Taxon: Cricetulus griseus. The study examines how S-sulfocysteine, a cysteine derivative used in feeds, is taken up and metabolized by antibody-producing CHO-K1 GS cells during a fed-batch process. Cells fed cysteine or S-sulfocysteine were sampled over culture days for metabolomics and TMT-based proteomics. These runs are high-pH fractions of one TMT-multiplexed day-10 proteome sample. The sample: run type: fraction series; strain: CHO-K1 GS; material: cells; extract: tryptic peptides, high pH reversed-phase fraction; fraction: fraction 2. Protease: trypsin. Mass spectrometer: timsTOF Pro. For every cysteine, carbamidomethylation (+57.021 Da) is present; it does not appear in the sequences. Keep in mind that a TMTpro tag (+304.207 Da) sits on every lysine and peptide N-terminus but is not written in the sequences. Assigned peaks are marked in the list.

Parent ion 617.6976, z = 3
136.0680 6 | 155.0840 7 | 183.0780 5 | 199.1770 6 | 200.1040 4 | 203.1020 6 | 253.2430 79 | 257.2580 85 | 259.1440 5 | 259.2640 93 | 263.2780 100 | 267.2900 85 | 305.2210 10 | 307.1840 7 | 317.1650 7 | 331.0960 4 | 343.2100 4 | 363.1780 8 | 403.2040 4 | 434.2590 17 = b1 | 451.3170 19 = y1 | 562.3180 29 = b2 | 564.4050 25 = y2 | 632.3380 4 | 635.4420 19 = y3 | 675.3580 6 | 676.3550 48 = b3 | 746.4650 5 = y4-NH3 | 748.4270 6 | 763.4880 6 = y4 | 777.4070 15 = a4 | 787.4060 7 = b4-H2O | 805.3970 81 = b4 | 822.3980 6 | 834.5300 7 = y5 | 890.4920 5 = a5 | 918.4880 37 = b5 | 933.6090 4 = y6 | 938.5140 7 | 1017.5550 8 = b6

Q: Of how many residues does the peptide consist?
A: The peptide is 11 residues long.

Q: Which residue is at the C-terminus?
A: K = lysine.

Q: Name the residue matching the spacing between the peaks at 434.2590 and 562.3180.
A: The peaks are 128.0590 apart, matching glutamine (Q) with residue mass 128.0586.

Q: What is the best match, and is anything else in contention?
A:
1. EQNELVAQALK (99%)

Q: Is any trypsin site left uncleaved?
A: No.

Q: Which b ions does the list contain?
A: b1, b2, b3, b4, b5 and b6.

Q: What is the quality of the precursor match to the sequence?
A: Calculated m/z: 617.6992; error: -2.6 ppm.

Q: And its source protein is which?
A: DnaJ homolog subfamily C member 13 isoform X2 (Dnajc13, A0A9J7K856), residues 2138 to 2148; the same sequence is also encoded elsewhere (other genes: 1).